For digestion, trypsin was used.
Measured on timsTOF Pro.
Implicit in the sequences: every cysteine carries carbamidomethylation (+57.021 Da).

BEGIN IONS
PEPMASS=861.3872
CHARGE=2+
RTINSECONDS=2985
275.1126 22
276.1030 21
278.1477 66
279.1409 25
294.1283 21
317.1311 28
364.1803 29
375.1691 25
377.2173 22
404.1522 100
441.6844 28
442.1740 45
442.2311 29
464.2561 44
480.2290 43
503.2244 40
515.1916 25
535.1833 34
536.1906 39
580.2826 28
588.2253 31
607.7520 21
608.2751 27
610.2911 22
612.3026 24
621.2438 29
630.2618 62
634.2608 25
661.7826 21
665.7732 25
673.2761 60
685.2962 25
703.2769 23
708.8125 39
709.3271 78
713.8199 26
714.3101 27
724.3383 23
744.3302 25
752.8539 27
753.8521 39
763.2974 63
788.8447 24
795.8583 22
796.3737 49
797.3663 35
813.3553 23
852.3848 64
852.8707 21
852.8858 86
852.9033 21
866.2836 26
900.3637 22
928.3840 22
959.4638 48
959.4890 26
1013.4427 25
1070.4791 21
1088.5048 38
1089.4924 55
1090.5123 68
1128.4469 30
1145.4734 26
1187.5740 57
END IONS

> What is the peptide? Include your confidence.
* MSGQMVEHLMNSVMK (99%)

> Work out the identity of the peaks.
m/z 404.1522: b4
m/z 852.8858: precursor-NH3++
m/z 709.3271: y6
m/z 278.1477: y2
m/z 852.3848: precursor-H2O++
m/z 763.2974: b7
m/z 673.2761: b12++
m/z 1187.5740: y10
m/z 442.1740: b8-NH3++
m/z 464.2561: y4
m/z 480.2290: y8++
m/z 1088.5048: y9
m/z 535.1833: b5
m/z 621.2438: b11-NH3++
m/z 441.6844: b8-H2O++
m/z 714.3101: b13-NH3++
m/z 959.4890: y8
m/z 713.8199: b13-H2O++
m/z 1013.4427: b9
m/z 634.2608: b6
m/z 900.3637: b8
m/z 377.2173: y3
m/z 795.8583: y14++
m/z 276.1030: b3
m/z 1070.4791: y9-H2O

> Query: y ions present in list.
y2, y3, y4, y6, y8, y9, y10 and y14.

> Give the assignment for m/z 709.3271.
m/z 709.3271 is identified as y6, representing the last 6 residues (MNSVMK), charge 1+.

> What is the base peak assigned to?
That peak, m/z 404.1522, is b4: the first 4 residues (MSGQ), charge 1+.

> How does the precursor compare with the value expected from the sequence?
Calculated m/z 861.3957 implies an error of -9.9 ppm.